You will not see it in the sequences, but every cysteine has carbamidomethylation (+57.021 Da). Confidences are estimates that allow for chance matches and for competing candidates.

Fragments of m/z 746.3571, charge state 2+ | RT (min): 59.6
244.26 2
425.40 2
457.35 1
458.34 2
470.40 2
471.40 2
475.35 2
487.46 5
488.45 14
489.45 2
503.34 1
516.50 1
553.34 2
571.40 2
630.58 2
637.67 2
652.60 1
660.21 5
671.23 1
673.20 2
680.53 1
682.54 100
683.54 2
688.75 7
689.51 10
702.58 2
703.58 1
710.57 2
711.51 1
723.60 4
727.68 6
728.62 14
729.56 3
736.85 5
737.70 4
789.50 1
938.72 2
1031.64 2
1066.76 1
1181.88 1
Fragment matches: 702.58 y6; 660.21 y11^2+; 688.75 y12^2+ +G; 736.85 prec-H2O^2+; 703.58 y6 isotope
Candidates, best first:
#1 DGHDQHVLELEAK via the M+1 peak (30%)
#2 DGHDQ[Deamidated]HVLELEAK (5%)
Either deamidation, or the instrument picked a heavier isotope.

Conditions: The biological material was derived from Homo sapiens. Sample conditions: material: carotid atherosclerotic plaque tissue; clinical group: carotid atherosclerosis; method: SDS-PAGE in-gel tryptic digest, label-free LC-MS/MS; fraction: gel band 3. Proteolytic enzyme: trypsin. Fragmentation mode: CID. Fragment masses are of low resolution, good to about 0.5 m/z.